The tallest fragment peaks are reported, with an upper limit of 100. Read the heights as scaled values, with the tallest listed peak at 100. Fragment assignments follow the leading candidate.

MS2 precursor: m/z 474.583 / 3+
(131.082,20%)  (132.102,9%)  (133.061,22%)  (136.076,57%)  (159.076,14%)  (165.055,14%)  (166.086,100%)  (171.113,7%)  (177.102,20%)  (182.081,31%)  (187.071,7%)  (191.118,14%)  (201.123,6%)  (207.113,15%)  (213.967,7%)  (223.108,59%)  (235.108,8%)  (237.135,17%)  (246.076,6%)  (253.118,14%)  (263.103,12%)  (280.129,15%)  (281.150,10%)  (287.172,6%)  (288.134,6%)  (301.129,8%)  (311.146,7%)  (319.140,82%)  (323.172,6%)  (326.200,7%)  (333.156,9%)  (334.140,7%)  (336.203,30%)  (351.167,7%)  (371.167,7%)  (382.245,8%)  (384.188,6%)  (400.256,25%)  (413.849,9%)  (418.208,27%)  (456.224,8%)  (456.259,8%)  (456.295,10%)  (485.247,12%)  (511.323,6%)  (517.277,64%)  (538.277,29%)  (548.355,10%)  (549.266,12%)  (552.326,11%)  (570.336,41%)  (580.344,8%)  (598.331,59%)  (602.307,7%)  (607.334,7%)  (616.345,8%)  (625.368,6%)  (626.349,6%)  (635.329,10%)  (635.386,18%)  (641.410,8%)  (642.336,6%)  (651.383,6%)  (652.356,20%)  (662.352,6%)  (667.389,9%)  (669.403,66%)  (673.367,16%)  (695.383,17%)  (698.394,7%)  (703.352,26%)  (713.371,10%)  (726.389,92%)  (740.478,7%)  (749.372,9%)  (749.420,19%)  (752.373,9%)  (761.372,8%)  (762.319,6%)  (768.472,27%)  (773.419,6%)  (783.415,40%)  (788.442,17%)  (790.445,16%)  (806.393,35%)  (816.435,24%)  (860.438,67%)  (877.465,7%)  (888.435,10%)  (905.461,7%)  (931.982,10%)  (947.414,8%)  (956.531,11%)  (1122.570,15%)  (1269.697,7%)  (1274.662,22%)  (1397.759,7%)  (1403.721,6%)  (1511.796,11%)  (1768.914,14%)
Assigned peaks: 136.08 -> Y immonium | 182.08 -> y1 | 191.12 -> a2 | 301.13 -> y2-18 | 319.14 -> y2 | 336.20 -> int. VVH | 418.21 -> y3 | 517.28 -> y4 | 538.28 -> b4 | 607.33 -> a5 | 616.35 -> y5 | 635.33 -> b5 | 673.37 -> y6 | 749.37 -> b6 | 806.39 -> b7 | 877.47 -> a8 | 888.44 -> b8-17 | 905.46 -> b8 | 1274.66 -> y11
Candidate sequences:
1. FARYPNGVVVHY | 99%
Chemical formula: C68H96N18O16
Calculated mass: 1420.7252 Da
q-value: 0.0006
Protein match: Vam6/Vps39-like protein (VPS39, Q96JC1)
Location: 864-875
Precursor neutral mass: 1420.727 Da

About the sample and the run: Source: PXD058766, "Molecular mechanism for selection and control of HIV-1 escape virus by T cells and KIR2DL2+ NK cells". The study's record names Homo sapiens and Human immunodeficiency virus 1. Experimental condition: strain: CD4.221-C*12:02; material: B lymphoblastoid cells; treatment: HIV-1 NL4-3 PolV472A infection; genotype: virus Pol V472A mutant; time: 3 days post infection; extract: HLA class I peptides (W6/32 immunoprecipitation); fraction: odd fraction pool. Digestion protocol: none (no protease). Measured on Q Exactive HF.